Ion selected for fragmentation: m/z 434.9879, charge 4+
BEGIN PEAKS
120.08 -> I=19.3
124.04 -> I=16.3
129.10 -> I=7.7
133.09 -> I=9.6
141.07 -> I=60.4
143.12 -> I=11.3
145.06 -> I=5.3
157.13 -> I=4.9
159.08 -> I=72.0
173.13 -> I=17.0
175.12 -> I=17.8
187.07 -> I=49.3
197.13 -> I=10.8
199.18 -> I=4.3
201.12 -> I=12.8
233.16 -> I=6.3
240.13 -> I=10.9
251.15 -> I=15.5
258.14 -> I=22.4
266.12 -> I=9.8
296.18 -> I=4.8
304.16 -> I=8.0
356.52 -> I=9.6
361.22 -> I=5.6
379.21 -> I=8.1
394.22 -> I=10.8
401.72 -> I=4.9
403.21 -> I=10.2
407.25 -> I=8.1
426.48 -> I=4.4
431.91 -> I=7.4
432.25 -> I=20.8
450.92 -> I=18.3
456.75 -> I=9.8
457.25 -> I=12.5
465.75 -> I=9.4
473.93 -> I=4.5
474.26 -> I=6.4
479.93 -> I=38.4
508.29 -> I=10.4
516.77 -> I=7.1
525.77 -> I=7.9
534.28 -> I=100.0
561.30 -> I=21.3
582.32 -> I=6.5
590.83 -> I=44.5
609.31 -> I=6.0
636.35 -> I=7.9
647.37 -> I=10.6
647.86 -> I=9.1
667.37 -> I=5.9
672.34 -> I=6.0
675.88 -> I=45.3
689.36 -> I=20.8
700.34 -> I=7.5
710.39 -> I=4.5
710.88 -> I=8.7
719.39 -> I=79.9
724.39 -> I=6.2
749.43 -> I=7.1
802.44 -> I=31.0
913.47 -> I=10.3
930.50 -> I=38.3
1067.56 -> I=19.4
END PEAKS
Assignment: GELSGLLHQLQEKER
Posterior probability: 99%
Modifications: none
Theoretical neutral mass: 1735.9217 Da
Precursor mass error: +0.5 ppm
Share of listed intensity explained: 77%
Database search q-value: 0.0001
Source protein: Kinectin (Ktn1, Q61595)
Observed mass: 1735.922 Da
Order taken from the database: G1-E2
Peak annotations: SG internal (145.06), a2 (159.08), LS-CO internal (173.13), y1 (175.12), b2 (187.07), LS internal (201.12), EK-H2O internal (240.13), LH internal (251.15), EK internal (258.14), HQ internal (266.12), y2 (304.16), y8 3+ (356.52), LHQ internal (379.21), y9 3+ (394.22), y6 2+ (401.72), y10 3+ (431.91), y3 (432.25), y11 3+ (450.92), y7-H2O 2+ (456.75), y7-NH3 2+ (457.25), y7 2+ (465.75), y12 3+ (479.93), y8-NH3 2+ (525.77), y8 2+ (534.28), y4 (561.30), y9-NH3 2+ (582.32), y9 2+ (590.83), y10 2+ (647.37), y11-NH3 2+ (667.37), y5-NH3 (672.34), y11 2+ (675.88), y5 (689.36), y12-H2O 2+ (710.39), y12-NH3 2+ (710.88), y12 2+ (719.39), y6 (802.44), y7-NH3 (913.47), y7 (930.50), y8 (1067.56)

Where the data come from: Sample: Mus musculus. Streptavidin bead pull-down of biotinylated proteins from TurboID-MFN2 expressing cells; LC-MS/MS on Q Exactive. Sample conditions: strain: B16F10; material: cells; genotype: stable expression of TurboID-MFN2; extract: streptavidin pull-down of biotinylated proteins. Proteins were digested with trypsin. Instrument and fragmentation method: Q Exactive, HCD.